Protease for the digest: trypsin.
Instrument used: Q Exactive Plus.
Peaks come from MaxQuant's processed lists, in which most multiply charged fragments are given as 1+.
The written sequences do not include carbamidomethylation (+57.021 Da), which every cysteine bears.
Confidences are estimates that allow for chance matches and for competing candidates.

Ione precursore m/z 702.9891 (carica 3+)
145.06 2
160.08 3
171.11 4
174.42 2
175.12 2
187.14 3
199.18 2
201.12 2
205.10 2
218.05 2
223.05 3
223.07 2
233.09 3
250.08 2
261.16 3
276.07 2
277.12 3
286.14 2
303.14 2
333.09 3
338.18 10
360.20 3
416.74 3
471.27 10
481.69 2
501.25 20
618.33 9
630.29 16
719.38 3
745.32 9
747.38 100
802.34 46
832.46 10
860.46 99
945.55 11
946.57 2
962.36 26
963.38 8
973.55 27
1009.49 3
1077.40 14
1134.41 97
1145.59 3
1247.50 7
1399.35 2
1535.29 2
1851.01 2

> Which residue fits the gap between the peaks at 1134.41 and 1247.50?
With a residue mass of 113.08, leucine or isoleucine (L/I) matches the gap of 113.09.

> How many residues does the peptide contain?
Peptide length = 17 residues.

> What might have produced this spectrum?
SRNLFELIGDCGDEYRY
Chance of being right: 99%
Also possible: none found

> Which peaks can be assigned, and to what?
IG internal = 171.11, DC internal = 276.07, FE internal = 277.12, IGD internal = 286.14, GDC internal = 333.09, y2 = 338.18, b4 = 471.27, y7++ = 481.69, y3 = 501.25, b5 = 618.33, y4 = 630.29, a6 = 719.38, y5 = 745.32, b6 = 747.38, y6 = 802.34, a7 = 832.46, b7 = 860.46, a8 = 945.55, y7 = 962.36, b8 = 973.55, y8 = 1077.40, y9 = 1134.41, b10 = 1145.59, y10 = 1247.50

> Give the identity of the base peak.
Assignment for m/z 747.38: b6, i.e. the first 6 residues (SRNLFE), charge 1+.

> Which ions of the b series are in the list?
b4, b5, b6, b7, b8 and b10.

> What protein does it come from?
Oxidoreductase, aldo/keto reductase family (NVIE_028260, A0A060HPN4), residues 317 to 333.

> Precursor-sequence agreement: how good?
The calculated m/z comes out at 702.9898, for an error of -1.0 ppm.